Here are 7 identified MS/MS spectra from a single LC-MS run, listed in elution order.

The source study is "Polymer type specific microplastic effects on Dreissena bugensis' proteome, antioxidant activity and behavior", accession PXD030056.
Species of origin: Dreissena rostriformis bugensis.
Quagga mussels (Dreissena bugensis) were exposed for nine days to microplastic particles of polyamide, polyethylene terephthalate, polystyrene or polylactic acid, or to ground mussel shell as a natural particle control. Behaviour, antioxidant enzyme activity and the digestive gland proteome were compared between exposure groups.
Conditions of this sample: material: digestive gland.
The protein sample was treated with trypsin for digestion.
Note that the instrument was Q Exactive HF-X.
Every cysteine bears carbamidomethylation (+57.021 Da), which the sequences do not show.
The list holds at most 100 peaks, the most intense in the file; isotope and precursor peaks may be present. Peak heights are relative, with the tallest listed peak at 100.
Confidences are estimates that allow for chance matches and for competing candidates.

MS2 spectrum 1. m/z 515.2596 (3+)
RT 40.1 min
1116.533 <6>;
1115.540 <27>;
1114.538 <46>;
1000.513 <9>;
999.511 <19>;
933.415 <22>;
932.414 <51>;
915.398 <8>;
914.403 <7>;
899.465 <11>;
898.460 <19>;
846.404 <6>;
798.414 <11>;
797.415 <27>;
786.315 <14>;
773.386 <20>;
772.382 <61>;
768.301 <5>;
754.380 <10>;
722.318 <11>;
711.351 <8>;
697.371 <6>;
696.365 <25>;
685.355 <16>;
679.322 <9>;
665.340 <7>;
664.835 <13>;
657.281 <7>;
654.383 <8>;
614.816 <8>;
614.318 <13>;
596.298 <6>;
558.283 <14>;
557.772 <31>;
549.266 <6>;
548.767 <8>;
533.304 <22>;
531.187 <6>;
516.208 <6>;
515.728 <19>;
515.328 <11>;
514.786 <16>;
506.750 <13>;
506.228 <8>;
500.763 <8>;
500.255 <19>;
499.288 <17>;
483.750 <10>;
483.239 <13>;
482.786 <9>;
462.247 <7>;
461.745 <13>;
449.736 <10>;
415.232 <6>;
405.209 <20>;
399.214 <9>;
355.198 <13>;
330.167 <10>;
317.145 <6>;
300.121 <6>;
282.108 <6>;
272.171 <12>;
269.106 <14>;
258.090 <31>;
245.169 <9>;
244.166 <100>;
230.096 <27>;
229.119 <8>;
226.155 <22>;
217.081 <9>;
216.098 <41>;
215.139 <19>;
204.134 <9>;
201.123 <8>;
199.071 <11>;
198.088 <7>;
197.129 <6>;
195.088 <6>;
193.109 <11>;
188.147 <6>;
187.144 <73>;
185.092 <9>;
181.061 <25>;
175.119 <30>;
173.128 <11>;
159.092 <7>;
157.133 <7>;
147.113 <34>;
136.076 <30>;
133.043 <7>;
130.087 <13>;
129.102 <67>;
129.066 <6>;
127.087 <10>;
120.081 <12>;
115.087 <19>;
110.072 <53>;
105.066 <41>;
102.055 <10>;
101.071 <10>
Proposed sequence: SQTIDTTTYKTER, 99%
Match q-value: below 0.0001
Annotated peaks:
| m/z | ion |
|---|---|
| 101.071 | imm(Q) |
| 102.055 | imm(E) |
| 136.076 | imm(Y) |
| 175.119 | y1 |
| 198.088 | b2-18 |
| 199.071 | b2-17 |
| 216.098 | b2 |
| 300.121 | b3-17 |
| 317.145 | b3 |
| 330.167 | internal-TID |
| 399.214 | y6^2 |
| 405.209 | y3 |
| 449.736 | y7^2 |
| 500.255 | y8^2 |
| 533.304 | y4 |
| 548.767 | y9-18^2 |
| 549.266 | y9-18^2 iso1 |
| 557.772 | y9^2 |
| 614.318 | y10^2 |
| 614.816 | y10^2 iso1 |
| 664.835 | y11^2 |
| 665.340 | y11^2 iso1 |
| 696.365 | y5 |
| 697.371 | y5 iso1 |
| 772.382 | parent^2 |
| 797.415 | y6 |
| 798.414 | y6 iso1 |
| 898.460 | y7 |
| 899.465 | y7 iso1 |
| 999.511 | y8 |
| 1000.513 | y8 iso1 |
| 1114.538 | y9 |
| 1115.540 | y9 iso1 |

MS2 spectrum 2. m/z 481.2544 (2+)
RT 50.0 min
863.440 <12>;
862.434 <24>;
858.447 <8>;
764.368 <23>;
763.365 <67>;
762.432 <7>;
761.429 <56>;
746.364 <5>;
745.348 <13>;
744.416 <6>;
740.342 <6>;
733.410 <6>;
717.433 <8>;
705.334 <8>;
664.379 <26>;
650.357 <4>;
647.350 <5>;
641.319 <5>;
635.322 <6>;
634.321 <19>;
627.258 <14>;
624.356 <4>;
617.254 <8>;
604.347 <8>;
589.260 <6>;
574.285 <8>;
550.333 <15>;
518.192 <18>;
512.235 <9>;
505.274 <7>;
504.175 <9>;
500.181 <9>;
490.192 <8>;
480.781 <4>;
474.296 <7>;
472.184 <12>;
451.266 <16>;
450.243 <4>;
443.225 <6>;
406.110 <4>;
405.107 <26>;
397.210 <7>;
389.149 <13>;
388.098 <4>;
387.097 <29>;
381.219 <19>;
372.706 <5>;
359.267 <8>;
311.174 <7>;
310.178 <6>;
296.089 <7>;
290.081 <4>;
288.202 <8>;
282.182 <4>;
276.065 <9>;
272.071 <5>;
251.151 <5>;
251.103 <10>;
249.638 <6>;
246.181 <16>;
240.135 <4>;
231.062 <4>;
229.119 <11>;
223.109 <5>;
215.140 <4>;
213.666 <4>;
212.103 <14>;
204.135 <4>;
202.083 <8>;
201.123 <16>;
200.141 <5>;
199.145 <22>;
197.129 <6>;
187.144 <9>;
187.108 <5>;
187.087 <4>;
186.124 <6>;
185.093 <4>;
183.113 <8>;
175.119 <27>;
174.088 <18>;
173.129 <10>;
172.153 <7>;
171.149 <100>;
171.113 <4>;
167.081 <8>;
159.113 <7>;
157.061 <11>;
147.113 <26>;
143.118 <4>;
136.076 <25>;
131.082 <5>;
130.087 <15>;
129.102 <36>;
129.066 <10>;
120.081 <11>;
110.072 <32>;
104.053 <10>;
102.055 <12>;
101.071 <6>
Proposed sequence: VVECDIVK, 99%
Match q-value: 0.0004
Annotated peaks:
| m/z | ion |
|---|---|
| 102.055 | imm(E) |
| 129.102 | y1-18 |
| 130.087 | y1-17 |
| 147.113 | y1 |
| 171.149 | a2 |
| 172.153 | a2 iso1 |
| 199.145 | b2 |
| 246.181 | y2 |
| 310.178 | b3-18 |
| 359.267 | y3 |
| 387.097 | internal-ECD-18 |
| 388.098 | internal-ECD-18 iso1 |
| 389.149 | internal-VEC |
| 405.107 | internal-ECD |
| 406.110 | internal-ECD iso1 |
| 474.296 | y4 |
| 504.175 | internal-VECD |
| 518.192 | internal-ECDI |
| 634.321 | y5 |
| 635.322 | y5 iso1 |
| 745.348 | y6-18 |
| 763.365 | y6 |
| 764.368 | y6 iso1 |
| 862.434 | y7 |
| 863.440 | y7 iso1 |

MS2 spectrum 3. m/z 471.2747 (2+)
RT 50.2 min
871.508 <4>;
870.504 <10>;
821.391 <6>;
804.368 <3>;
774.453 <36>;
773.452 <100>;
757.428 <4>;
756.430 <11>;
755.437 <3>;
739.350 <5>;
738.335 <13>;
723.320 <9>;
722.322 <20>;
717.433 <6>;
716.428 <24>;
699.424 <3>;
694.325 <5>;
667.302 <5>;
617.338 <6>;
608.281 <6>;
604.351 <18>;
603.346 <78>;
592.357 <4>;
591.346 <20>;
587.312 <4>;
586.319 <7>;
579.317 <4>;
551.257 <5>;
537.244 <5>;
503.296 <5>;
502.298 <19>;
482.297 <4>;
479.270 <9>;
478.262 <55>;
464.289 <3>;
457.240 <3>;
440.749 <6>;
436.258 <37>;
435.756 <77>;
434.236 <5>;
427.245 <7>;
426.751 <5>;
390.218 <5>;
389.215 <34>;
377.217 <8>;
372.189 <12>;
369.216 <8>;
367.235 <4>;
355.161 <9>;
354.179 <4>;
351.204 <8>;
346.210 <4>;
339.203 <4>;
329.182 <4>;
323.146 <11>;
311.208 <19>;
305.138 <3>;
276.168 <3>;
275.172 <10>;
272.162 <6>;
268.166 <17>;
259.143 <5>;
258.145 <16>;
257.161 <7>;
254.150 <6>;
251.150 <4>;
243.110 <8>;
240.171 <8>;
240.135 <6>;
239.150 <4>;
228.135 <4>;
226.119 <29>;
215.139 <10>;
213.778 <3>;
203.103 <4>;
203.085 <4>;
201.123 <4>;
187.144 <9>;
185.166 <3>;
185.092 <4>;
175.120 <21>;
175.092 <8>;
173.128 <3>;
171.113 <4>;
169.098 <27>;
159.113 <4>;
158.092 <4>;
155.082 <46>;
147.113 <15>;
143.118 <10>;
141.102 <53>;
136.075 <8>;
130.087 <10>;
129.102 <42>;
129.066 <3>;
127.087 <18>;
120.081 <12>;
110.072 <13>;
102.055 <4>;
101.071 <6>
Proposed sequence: APGITLNQK, 99%
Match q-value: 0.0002
Annotated peaks:
| m/z | ion |
|---|---|
| 101.071 | imm(Q) |
| 127.087 | internal-PG-28 |
| 129.102 | y1-18 |
| 130.087 | y1-17 |
| 141.102 | a2 |
| 143.118 | internal-GI-28 |
| 147.113 | y1 |
| 155.082 | internal-PG |
| 169.098 | b2 |
| 171.113 | internal-GI |
| 187.144 | internal-IT-28 |
| 215.139 | internal-IT |
| 226.119 | b3 |
| 228.135 | internal-LN |
| 243.110 | internal-NQ |
| 254.150 | internal-GIT-18 |
| 257.161 | y2-18 |
| 258.145 | y2-17 |
| 268.166 | internal-PGI |
| 272.162 | internal-GIT |
| 275.172 | y2 |
| 311.208 | a4 |
| 329.182 | internal-TLN |
| 339.203 | b4 |
| 369.216 | internal-PGIT |
| 372.189 | y3-17 |
| 389.215 | y3 |
| 390.218 | y3 iso1 |
| 426.751 | y8-18^2 |
| 427.245 | y8-17^2 |
| 435.756 | y8^2 |
| 436.258 | y8^2 iso1 |
| 457.240 | internal-TLNQ |
| 482.297 | internal-PGITL |
| 502.298 | y4 |
| 503.296 | y4 iso1 |
| 586.319 | y5-17 |
| 603.346 | y5 |
| 604.351 | y5 iso1 |
| 716.428 | y6 |
| 717.433 | y6 iso1 |
| 755.437 | y7-18 |
| 756.430 | y7-17 |
| 757.428 | y7-17 iso1 |
| 773.452 | y7 |
| 774.453 | y7 iso1 |
| 870.504 | y8 |
| 871.508 | y8 iso1 |

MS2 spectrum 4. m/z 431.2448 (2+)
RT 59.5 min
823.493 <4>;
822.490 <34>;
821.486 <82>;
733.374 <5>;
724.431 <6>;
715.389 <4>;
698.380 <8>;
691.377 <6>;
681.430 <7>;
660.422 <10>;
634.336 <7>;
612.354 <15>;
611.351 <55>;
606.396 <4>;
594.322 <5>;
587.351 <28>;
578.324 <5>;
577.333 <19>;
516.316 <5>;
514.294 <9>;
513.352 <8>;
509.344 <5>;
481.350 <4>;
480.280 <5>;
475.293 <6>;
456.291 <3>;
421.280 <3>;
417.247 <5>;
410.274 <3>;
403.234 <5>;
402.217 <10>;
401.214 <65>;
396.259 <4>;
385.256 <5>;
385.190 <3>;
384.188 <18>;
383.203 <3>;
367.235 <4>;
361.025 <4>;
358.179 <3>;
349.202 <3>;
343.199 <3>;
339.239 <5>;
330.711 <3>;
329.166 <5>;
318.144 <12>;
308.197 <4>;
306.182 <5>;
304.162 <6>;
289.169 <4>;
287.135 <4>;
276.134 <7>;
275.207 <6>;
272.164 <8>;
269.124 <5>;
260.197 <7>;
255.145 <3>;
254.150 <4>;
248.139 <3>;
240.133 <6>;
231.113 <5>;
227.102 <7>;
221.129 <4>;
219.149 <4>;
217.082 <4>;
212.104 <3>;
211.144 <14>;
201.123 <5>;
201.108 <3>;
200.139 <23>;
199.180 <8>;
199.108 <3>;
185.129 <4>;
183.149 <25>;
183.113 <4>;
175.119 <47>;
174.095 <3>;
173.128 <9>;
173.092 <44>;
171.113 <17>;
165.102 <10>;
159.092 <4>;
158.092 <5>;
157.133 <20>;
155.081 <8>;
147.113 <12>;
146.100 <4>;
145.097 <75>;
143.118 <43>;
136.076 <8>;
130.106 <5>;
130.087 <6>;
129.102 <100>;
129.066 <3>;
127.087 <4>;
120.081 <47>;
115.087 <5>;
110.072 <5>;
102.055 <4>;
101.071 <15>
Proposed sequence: GLNPGYLK, 90%
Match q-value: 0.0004
Annotated peaks:
| m/z | ion |
|---|---|
| 129.102 | y1-18 |
| 130.087 | y1-17 |
| 130.106 | y1-18 iso1 |
| 136.076 | imm(Y) |
| 143.118 | a2 |
| 147.113 | y1 |
| 171.113 | b2 |
| 260.197 | y2 |
| 289.169 | y5^2 |
| 480.280 | y4 |
| 577.333 | y5 |
| 691.377 | y6 |

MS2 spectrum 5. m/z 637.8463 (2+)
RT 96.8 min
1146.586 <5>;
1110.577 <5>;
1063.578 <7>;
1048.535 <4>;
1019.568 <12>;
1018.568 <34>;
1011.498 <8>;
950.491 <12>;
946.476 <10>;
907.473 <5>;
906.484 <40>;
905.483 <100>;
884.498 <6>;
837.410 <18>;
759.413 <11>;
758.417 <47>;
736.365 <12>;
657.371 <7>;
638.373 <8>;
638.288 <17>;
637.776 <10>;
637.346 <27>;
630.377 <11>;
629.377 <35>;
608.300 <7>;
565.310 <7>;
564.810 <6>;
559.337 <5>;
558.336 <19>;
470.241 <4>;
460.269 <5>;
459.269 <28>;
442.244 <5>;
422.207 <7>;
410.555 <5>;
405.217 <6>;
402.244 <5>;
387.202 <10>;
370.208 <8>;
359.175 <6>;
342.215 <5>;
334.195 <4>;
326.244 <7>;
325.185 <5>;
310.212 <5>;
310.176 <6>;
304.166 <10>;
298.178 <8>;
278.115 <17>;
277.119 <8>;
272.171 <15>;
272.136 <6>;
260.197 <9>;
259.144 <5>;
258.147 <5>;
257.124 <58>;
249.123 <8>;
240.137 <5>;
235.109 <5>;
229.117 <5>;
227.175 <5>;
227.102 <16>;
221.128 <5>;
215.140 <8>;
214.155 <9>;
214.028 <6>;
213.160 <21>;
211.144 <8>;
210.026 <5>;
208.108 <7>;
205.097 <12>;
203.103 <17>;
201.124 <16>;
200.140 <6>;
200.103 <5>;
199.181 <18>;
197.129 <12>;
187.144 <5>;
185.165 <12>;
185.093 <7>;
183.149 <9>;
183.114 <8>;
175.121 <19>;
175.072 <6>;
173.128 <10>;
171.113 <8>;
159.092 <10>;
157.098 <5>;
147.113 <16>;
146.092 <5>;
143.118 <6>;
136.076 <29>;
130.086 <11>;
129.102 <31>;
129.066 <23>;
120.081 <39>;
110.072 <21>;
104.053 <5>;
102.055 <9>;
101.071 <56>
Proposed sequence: GAQIFEAVGLNR, 99%
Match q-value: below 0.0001
Annotated peaks:
| m/z | ion |
|---|---|
| 101.071 | a2 |
| 102.055 | imm(E) |
| 120.081 | imm(F) |
| 129.066 | b2 |
| 129.102 | internal-VG-28 |
| 143.118 | internal-AV-28 |
| 157.098 | internal-VG |
| 171.113 | internal-AV |
| 175.121 | y1 |
| 200.103 | internal-AQ |
| 249.123 | internal-FE-28 |
| 257.124 | b3 |
| 272.136 | y2-17 |
| 277.119 | internal-FE |
| 342.215 | a4 |
| 370.208 | b4 |
| 402.244 | y3 |
| 442.244 | y4-17 |
| 459.269 | y4 |
| 460.269 | y4 iso1 |
| 558.336 | y5 |
| 559.337 | y5 iso1 |
| 564.810 | y10-18^2 |
| 565.310 | y10-17^2 |
| 629.377 | y6 |
| 630.377 | y6 iso1 |
| 758.417 | y7 |
| 905.483 | y8 |
| 906.484 | y8 iso1 |
| 1018.568 | y9 |
| 1019.568 | y9 iso1 |

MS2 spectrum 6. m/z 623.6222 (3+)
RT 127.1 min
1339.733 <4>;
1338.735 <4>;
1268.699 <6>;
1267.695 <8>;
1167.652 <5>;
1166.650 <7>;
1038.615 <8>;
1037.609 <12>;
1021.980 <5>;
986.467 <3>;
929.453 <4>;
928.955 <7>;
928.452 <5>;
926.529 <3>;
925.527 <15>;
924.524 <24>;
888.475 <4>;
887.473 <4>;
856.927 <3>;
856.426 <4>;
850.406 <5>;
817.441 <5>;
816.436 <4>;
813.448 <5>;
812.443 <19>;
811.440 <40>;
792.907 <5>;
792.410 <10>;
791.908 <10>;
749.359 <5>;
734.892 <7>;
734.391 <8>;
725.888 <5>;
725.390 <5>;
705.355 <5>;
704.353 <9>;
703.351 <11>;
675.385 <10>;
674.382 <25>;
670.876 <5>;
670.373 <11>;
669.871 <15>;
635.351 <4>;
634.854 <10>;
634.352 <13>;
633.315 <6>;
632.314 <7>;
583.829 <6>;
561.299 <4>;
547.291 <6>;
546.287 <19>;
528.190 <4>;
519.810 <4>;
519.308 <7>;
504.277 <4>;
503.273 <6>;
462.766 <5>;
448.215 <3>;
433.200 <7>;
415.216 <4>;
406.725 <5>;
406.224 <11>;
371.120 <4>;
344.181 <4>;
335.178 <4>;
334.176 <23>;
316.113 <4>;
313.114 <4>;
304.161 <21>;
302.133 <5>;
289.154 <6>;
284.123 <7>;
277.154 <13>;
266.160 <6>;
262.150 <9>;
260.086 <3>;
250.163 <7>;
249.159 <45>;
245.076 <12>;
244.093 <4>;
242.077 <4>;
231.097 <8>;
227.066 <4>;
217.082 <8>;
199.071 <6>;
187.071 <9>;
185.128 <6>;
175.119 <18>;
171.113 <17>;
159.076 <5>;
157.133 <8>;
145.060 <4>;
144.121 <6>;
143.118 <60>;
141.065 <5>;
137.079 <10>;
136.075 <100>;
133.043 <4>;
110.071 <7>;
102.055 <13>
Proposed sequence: LTEDIGCVMTGMIADSR, 90%
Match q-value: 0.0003
Annotated peaks:
| m/z | ion |
|---|---|
| 102.055 | imm(E) |
| 133.043 | imm(C(cam)) |
| 175.119 | y1 |
| 262.150 | y2 |
| 344.181 | b3 |
| 448.215 | y4 |
| 561.299 | y5 |
| 749.359 | y7 |
| 850.406 | y8 |
Likely interfering peptide: AVCMLSNTTAIAEAWAR [z=3] - b2 171.113, y4 503.273, y5 632.314, y6 703.351, y7 816.436, y8 887.473

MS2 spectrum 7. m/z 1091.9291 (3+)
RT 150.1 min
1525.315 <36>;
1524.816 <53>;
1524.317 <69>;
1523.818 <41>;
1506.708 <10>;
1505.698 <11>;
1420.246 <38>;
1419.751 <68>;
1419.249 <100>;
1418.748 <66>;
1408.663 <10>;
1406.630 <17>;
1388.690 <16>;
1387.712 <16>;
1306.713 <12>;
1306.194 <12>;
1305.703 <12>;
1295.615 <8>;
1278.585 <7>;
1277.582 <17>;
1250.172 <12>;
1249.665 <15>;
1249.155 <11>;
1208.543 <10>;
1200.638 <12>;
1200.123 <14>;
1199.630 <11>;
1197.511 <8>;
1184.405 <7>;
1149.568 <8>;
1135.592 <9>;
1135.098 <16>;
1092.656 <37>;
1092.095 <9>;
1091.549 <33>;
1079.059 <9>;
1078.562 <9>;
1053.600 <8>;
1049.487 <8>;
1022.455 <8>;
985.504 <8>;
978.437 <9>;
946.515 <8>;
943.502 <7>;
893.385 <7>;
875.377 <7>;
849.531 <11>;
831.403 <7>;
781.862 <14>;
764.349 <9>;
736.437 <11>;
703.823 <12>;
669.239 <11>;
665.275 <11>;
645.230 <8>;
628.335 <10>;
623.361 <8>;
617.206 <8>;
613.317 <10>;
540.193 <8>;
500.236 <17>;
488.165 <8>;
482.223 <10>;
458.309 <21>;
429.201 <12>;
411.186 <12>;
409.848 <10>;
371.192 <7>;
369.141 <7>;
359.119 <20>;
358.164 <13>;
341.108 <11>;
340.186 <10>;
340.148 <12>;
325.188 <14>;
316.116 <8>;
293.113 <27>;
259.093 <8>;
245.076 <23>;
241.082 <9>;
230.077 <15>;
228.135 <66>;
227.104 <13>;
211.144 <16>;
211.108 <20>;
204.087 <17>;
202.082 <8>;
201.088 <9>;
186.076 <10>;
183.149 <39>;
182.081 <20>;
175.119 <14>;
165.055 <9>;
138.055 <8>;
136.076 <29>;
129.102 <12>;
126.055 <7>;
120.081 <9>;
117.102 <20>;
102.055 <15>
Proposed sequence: VQPIPELVELSVRPTIDGNSSVEIQDALVR, 90%
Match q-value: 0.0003
Annotated peaks:
| m/z | ion |
|---|---|
| 102.055 | imm(E) |
| 175.119 | y1 |
| 211.108 | b2-17 |
| 228.135 | b2 |
| 325.188 | b3 |
| 340.186 | internal-IPE |
| 371.192 | internal-EIQ |
| 458.309 | y4 |
| 943.502 | y8 |
| 985.504 | y18^2 |
| 1078.562 | y20^2 |
| 1079.059 | y20^2 iso1 |
| 1135.098 | y21^2 |
| 1135.592 | y21^2 iso1 |
| 1199.630 | y22^2 |
| 1200.123 | y22^2 iso1 |
| 1249.155 | y23^2 |
| 1249.665 | y23^2 iso1 |
| 1250.172 | y23^2 iso2 |
| 1305.703 | y24^2 |
| 1306.194 | y24^2 iso1 |
| 1387.712 | y13 |
| 1418.748 | y26^2 |
| 1419.249 | y26^2 iso1 |
| 1419.751 | y26^2 iso2 |
| 1420.246 | y26^2 iso3 |
| 1523.818 | y28^2 |
| 1524.317 | y28^2 iso1 |
| 1524.816 | y28^2 iso2 |
| 1525.315 | y28^2 iso3 |
Likely interfering peptide: EDLAALEKDYEEVGVDSVEGEAEEEGGDEY [z=3] - y1 182.081, b2 245.076, b5 500.236, y5 540.193, b6 613.317, b11 1277.582, b12 1406.630, b13 1505.698